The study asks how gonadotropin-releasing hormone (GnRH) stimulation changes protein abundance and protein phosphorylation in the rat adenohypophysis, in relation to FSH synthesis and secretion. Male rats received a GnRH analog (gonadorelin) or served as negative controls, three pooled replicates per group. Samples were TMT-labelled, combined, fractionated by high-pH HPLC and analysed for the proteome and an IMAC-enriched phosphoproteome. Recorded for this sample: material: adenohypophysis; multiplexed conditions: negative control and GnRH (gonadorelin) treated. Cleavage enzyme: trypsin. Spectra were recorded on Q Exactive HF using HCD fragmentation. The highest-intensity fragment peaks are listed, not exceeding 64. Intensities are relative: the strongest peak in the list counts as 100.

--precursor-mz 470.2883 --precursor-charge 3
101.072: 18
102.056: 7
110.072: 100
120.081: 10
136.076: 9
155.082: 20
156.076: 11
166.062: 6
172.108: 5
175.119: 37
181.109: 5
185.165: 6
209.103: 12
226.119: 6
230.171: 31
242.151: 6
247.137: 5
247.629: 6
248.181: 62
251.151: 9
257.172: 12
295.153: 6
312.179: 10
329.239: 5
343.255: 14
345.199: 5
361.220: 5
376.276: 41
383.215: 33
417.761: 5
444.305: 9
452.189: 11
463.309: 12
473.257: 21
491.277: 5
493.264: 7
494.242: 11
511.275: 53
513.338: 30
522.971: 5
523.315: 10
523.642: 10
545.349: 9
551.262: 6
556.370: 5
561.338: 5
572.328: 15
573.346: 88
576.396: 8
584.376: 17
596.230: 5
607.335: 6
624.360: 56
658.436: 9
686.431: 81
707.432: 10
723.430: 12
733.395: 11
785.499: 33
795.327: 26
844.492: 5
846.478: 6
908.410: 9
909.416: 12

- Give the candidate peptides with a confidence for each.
  #1 (tmt)-LTELVLQAHR, confident

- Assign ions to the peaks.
  175.119 [y1] | 312.179 [y2] | 383.215 [y3] | 511.275 [y4] | 624.360 [y5] | 723.430 [y6] | 343.255 [b1] | 444.305 [b2] | 573.346 [b3] | 686.431 [b4] | 785.499 [b5] | 295.153 [y2-NH3] | 493.264 [y4-H2O] | 247.629 [y4-NH3(2+)] | 607.335 [y5-NH3] | 545.349 [a3] | 658.436 [a4] | 181.109 [int(AH-CO)] | 209.103 [int(AH)] | 242.151 [int(LQ)] | 101.072 [imm Q] | 102.056 [imm E] | 110.072 [imm H] | 230.171 [whole tag]

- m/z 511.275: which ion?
  m/z 511.275 is labelled y4, which refers to the last 4 residues (QAHR), charge 1+.

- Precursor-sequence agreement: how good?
  +2.1 ppm, based on a calculated m/z of 470.2873.

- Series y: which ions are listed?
  y1, y2, y3, y4, y5 and y6.

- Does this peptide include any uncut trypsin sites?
  Zero missed sites.